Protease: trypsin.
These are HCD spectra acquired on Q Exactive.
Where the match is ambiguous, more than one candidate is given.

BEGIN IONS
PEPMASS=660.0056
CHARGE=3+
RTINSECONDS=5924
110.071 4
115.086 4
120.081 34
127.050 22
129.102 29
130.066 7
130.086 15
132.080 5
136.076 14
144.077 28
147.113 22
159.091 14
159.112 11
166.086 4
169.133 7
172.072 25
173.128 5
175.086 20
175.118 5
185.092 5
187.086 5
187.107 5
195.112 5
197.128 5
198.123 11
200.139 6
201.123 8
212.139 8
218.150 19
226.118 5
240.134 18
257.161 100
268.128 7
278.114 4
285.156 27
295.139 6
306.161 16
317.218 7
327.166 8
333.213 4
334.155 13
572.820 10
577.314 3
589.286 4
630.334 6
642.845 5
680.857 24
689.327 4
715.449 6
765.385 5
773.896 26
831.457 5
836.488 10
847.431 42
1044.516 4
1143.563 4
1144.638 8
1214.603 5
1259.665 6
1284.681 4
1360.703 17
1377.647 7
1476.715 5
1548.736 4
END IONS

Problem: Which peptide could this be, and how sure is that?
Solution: (cam)-NIFWTDSNLDRIEVAK, fairly confident

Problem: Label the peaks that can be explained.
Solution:
- 120.081: F immonium
- 129.102: y1-H2O
- 130.086: y1-NH3
- 144.077: a1
- 147.113: y1
- 159.091: W immonium
- 159.112: y3²⁺
- 172.072: b1
- 200.139: y2-H2O
- 201.123: y2-NH3
- 218.150: y2
- 257.161: a2
- 268.128: b2-NH3
- 285.156: b2
- 306.161: internal FW-CO
- 317.218: y3
- 334.155: internal FW
- 572.820: y10²⁺
- 630.334: y11²⁺
- 680.857: y12²⁺
- 715.449: y6
- 765.385: y13-NH3²⁺
- 773.896: y13²⁺
- 847.431: y14²⁺
- 1144.638: y10
- 1259.665: y11
- 1360.703: y12

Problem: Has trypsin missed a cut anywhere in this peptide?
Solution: Yes: after R11 (1 in all).

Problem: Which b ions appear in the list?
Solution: b1 and b2.

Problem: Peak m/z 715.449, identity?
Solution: The identity of the m/z 715.449 peak is y6: the last 6 residues (RIEVAK), charge 1+.